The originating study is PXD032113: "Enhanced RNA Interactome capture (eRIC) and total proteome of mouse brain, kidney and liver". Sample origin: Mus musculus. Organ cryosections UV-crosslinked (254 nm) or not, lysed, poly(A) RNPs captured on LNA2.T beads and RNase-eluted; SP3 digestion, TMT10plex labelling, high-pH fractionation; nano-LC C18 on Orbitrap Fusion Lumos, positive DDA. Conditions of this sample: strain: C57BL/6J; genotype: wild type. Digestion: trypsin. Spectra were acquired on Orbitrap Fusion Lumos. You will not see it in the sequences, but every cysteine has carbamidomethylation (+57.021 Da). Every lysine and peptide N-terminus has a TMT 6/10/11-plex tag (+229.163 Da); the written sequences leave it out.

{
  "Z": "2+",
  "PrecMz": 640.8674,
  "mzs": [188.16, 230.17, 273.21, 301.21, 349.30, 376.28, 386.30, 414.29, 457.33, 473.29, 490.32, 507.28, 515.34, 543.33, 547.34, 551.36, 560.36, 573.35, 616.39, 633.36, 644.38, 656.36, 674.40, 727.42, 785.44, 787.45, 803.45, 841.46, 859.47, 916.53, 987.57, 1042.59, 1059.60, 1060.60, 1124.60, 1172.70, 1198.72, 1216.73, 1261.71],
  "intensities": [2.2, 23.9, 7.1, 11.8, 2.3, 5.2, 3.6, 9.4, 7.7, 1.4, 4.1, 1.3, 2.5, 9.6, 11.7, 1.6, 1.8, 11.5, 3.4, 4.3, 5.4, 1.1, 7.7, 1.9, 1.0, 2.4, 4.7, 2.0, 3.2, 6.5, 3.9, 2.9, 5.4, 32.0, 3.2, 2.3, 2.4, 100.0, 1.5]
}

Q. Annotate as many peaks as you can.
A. 376.28 = y1 +K, 490.32 = y2 +N, 301.21 = b1 +A, 414.29 = b2 +L, 543.33 = b3 +E, 644.38 = b4 +T, 473.29 = y2-NH3, 573.35 = y3-CH4SO, 674.40 = y4-CH4SO, 803.45 = y5-CH4SO, 916.53 = y6-CH4SO, 727.42 = b5-CH4SO, 841.46 = b6-CH4SO, 273.21 = a1, 386.30 = a2, 515.34 = a3, 616.39 = a4, 230.17 = tag ion

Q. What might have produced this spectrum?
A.
- ALETM(+15.99)NK (99%)

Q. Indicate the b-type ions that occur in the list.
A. b1, b2, b3 and b4.

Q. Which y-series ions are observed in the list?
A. y1 and y2.